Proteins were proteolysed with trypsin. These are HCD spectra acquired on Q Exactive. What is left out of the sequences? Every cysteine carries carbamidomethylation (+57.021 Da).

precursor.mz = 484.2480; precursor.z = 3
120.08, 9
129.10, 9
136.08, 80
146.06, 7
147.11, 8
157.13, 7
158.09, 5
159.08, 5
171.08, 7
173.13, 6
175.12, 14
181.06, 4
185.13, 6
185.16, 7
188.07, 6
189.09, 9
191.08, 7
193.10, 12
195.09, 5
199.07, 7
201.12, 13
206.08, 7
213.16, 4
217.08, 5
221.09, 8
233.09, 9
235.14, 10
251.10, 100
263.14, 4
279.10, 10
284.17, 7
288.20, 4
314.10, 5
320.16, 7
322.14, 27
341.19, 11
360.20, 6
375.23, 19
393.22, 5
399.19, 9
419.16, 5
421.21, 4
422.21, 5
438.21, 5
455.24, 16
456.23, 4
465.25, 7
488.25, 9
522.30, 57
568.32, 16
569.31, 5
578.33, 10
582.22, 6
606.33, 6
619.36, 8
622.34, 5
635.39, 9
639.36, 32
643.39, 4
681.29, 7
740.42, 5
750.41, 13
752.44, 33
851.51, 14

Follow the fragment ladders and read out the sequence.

From precursor m/z 484.2480 and charge 3+, the neutral mass comes to 1449.722 Da.

Series: y; read from: C-terminus; start: water plus a proton (19.018):
y1 147.11: +128.09 = K
y2 284.17: +137.06 = H
y3 341.19: +57.02 = G
y4 455.24: +114.05 = N
y5 568.32: +113.08 = L/I
y6 639.36: +71.04 = A
y7 752.44: +113.08 = L/I
y8 851.51: +99.07 = V
Last y ion to whole peptide (MH+): 599.22 = unidentified residues

Putting the steps together: {599.22}VLALNGHK. This is not a full sequence. L stands for leucine or isoleucine, which have the same mass.

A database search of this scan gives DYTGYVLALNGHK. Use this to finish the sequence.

599.22 = DYTGY (calculated 599.223)
Calculated mass 1449.725 Da; observed 1449.722 Da.

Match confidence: confident
Explained peaks:
129.10 → y1-H2O
136.08 → imm(Y)
147.11 → y1
157.13 → int(LA-CO)
159.08 → int(TG)
185.13 → int(LA)
185.16 → int(VL-CO)
193.10 → int(GY-CO)
195.09 → int(GH)
213.16 → int(VL)
221.09 → int(GY)
235.14 → int(YV-CO)
251.10 → a2
263.14 → int(YV)
279.10 → b2
284.17 → y2
320.16 → int(GYV)
322.14 → int(YTG)
341.19 → y3
419.16 → b4-H2O
422.21 → int(LNGH)
438.21 → y4-NH3
455.24 → y4
568.32 → y5
582.22 → b5-H2O
639.36 → y6
681.29 → b6-H2O
752.44 → y7
851.51 → y8